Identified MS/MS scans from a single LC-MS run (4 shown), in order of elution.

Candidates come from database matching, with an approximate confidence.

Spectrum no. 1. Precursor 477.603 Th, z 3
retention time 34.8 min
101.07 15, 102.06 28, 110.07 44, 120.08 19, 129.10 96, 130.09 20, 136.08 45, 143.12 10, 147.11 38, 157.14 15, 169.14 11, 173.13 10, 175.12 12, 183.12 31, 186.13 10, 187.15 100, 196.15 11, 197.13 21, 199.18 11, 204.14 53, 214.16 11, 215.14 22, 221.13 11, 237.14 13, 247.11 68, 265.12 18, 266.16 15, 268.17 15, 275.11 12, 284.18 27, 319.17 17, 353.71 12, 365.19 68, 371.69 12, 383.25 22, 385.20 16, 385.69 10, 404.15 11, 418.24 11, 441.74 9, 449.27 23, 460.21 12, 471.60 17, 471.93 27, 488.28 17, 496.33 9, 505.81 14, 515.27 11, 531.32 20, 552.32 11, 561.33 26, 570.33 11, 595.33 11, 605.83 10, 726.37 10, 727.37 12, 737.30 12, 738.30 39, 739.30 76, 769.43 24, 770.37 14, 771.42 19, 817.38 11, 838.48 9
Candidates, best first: {"QLVN(deam)HGHILVDGK": 0.95}
PTMs: deamidation on N4
Formula: C63H103N19O19
Order taken from the database: Q1-L2, V3-N4, H5-I8
Marked peaks: a1 = 101.07; immonium H = 110.07; y1-H2O = 129.10; y1-NH3 = 130.09; y1 = 147.11; y2-H2O = 186.13; y2 = 204.14; a2 = 214.16; y5++ = 266.16; y3 = 319.17; b7-H2O++ = 385.20; b7-NH3++ = 385.69; y4 = 418.24; b8-H2O++ = 441.74; precursor-H2O+++ = 471.60; precursor-NH3+++ = 471.93; y9++ = 488.28; y5 = 531.32; y11++ = 595.33; b7-NH3 = 770.37

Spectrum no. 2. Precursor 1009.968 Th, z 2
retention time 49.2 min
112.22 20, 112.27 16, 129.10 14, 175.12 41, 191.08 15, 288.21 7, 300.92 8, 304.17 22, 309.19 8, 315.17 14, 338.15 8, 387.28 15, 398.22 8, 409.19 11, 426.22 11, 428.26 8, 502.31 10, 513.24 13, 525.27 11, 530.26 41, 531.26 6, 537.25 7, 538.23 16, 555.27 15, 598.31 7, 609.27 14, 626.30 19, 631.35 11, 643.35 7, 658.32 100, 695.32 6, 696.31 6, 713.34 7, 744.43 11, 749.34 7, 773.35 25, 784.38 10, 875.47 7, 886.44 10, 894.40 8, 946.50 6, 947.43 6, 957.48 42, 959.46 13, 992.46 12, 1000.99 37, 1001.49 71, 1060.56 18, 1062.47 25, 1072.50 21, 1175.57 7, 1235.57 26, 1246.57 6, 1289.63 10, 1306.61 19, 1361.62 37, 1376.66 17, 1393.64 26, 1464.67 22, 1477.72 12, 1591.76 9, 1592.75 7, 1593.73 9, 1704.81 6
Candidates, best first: {"KGFAEASAYDAIDGAPEER with a sodium ion in place of a proton (+21.982 Da) (unlocalised)": 0.90}
Protein match: Elongation factor Tu (tuf, A0A1D2KGU1)
Marked peaks: y1 = 175.12; y2 = 304.17; y4-NH3 = 513.24; y4 = 530.26; b5-H2O = 537.25; b5-NH3 = 538.23; b5 = 555.27; b6-NH3 = 609.27; b6 = 626.30; y6 = 658.32; b7-H2O = 695.32; b7-NH3 = 696.31; b7 = 713.34; y7 = 773.35; b8 = 784.38; y8 = 886.44; b9 = 947.43; y9 = 957.48; b10 = 1062.47; y10 = 1072.50; y11 = 1235.57; y12 = 1306.61; b13 = 1361.62; y13 = 1393.64; y14 = 1464.67

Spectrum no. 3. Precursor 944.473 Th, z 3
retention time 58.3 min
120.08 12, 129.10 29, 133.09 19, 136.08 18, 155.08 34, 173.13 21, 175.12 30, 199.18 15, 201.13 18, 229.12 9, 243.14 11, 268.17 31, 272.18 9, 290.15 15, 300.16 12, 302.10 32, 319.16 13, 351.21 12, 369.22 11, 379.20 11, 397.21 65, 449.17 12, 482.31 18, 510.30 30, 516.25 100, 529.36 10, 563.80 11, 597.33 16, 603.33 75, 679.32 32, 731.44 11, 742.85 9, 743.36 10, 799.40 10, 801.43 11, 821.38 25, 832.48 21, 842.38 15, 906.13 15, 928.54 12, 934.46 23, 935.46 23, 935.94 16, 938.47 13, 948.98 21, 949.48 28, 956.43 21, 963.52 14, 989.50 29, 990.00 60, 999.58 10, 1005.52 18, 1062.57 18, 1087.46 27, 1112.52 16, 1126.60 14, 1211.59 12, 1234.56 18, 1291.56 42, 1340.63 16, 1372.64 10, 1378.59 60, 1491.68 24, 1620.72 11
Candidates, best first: {"DGEYDKIIGLELGADDYMTKPFSPR isolated at M+1": 0.90}
PTMs: none
Formula: C126H192N30O42S
Protein match: DNA-binding response regulator (phoP, A0A1D2KWI1)
Order taken from the database: D1-E3, Y4-I7, G9-E11, G13-D16, T19-K20, P21-S23
Marked peaks: immonium F = 120.08; immonium Y = 136.08; y1 = 175.12; y2 = 272.18; int(GLE) = 300.16; b3 = 302.10; y9++ = 563.80; y5 = 603.33; y13++ = 742.85; y13++ isotope = 743.36; y14++ = 799.40; b7 = 821.38; y7 = 832.48; b8 = 934.46; b8 isotope = 935.46; precursor-NH3+++ = 938.47; y17++ = 948.98; y17++ isotope = 949.48; y8 = 963.52; y18++ = 1005.52

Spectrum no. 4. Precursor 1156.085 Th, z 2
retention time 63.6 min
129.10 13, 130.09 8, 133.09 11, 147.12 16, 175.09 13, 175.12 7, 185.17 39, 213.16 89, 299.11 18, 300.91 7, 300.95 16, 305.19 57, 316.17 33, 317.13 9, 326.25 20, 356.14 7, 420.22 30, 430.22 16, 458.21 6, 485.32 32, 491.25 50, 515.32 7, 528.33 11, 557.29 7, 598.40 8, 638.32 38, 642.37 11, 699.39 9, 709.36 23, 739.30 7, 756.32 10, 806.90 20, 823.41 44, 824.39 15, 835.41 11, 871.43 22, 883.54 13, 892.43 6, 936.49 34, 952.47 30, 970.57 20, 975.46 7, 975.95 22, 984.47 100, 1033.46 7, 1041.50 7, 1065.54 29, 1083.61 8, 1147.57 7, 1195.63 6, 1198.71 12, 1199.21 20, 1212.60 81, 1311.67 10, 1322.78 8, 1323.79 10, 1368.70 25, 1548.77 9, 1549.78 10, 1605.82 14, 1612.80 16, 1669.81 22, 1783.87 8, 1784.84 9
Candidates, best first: {"LVIW(ox)NGPM(ox)GVFELNAFADGTK": 0.85}
PTMs: oxidation on W4 and oxidation on M8
Formula: C106H159N25O31S
Protein match: Phosphoglycerate kinase (pgk, A0A1D2KJJ8)
Order taken from the database: L1-V2, P7-M8, G19-T20
Marked peaks: y1-H2O = 129.10; y1-NH3 = 130.09; y1 = 147.12; a2 = 185.17; b2 = 213.16; y3 = 305.19; int(IW(ox)) = 316.17; int(W(ox)N) = 317.13; b3 = 326.25; y4 = 420.22; int(IW(ox)N) = 430.22; y5 = 491.25; b4 = 528.33; y6 = 638.32; b5 = 642.37; b6 = 699.39; y7 = 709.36; y15++ = 806.90; y8 = 823.41; y16++ = 835.41; y17++ = 892.43; y9 = 936.49; y18-H2O++ = 984.47; y19-NH3++ = 1041.50; y10 = 1065.54; precursor-NH3++ = 1147.57; y11 = 1212.60; y12 = 1311.67; y13 = 1368.70; y16-CH4SO = 1605.82; y15 = 1612.80; y16 = 1669.81; y17 = 1783.87

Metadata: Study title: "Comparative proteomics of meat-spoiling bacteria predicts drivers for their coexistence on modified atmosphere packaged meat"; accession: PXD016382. Sample details: material: bacterial cells; medium: meat simulation medium; time: exponential growth phase. Digestion of the proteins employed trypsin. Spectra were recorded on Q Exactive HF-X using HCD fragmentation.